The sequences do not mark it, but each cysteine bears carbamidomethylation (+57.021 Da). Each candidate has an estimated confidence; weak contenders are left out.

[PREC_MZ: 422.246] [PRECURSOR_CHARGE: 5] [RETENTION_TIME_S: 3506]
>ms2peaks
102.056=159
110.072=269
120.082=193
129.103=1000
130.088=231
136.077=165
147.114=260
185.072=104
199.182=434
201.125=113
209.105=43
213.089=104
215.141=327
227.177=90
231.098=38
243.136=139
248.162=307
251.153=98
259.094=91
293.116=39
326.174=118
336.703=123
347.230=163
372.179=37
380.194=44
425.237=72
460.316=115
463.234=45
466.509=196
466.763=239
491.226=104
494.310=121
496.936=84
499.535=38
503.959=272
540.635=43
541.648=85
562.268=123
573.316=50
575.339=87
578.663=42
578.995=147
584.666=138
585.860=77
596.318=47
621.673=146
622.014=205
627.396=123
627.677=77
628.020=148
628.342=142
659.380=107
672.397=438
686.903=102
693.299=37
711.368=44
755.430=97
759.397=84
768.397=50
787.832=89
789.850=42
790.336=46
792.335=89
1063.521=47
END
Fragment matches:
m/z 102.056: immonium E
m/z 110.072: immonium H
m/z 129.103: y1-H2O
m/z 130.088: y1-NH3
m/z 147.114: y1
m/z 199.182: a2
m/z 227.177: b2
m/z 248.162: y2
m/z 326.174: PDI internal
m/z 336.703: y6^2
m/z 347.230: y3
m/z 372.179: LEE internal
m/z 380.194: EIH internal
m/z 460.316: y4
m/z 503.959: y13^3
m/z 541.648: y14^3
m/z 575.339: y5
m/z 584.666: y15^3
m/z 585.860: y10^2
m/z 627.677: y16^3
m/z 672.397: y6
m/z 686.903: y12^2
m/z 755.430: y13^2
Potential peptides:
* LLEEIHAMKELKPDIVTK: 99%
Molecular formula: C95H163N23O28S | Calculated mass: 2106.1759 Da | Backbone bonds with an ion: 12 of 17 | Protein match: Serum response factor-binding protein 1 (SRFBP1, Q8NEF9) | Organism: Homo sapiens

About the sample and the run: The material is from Homo sapiens. Sample conditions: extract: whole proteome; method: triplex SILAC (light/medium/heavy), basic reversed-phase fractionation, Q Exactive; silac mix: light DMSO, medium lenalidomide 1 uM, heavy lenalidomide 10 uM; fraction: 18. Protease: trypsin. Fragmentation technique: HCD.